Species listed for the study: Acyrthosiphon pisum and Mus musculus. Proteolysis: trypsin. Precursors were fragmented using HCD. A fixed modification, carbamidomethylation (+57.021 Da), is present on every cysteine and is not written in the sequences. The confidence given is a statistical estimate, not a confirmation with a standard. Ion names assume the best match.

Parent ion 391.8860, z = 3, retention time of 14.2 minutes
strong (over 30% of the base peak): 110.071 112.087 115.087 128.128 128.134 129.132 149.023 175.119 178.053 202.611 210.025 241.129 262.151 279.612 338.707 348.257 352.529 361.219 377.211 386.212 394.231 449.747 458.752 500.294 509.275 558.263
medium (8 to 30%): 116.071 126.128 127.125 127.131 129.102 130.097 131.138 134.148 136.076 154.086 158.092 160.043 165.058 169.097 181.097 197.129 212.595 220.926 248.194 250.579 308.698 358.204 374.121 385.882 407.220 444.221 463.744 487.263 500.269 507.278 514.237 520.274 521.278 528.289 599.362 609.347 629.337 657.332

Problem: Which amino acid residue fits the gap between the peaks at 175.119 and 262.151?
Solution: Difference 87.032, in line with serine (S) (residue mass 87.032).

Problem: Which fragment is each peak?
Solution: 175.12 -> y1 +R, 262.15 -> y2 +S, 361.22 -> y3 +V, 308.70 -> y5^2+ +VR, 394.23 -> y7^2+ +GN, 458.75 -> y8^2+ +E, 358.20 -> y9^3+ +R, 444.22 -> b4, 558.26 -> b5 +N, 657.33 -> b6 +V, 407.22 -> b7^2+ +R, 500.27 -> b9^2+ +VS, 158.09 -> y1-NH3, 500.29 -> y4-NH3, 599.36 -> y5-NH3, 449.75 -> y8-H2O^2+, 528.29 -> y9-NH3^2+, 241.13 -> b2-NH3, 629.34 -> a6, 385.88 -> prec-H2O^3+, 386.21 -> prec-NH3^3+, 112.09 -> immonium R-NH3

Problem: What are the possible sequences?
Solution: TREGNVRVSR
Reliability: firm
Also possible: -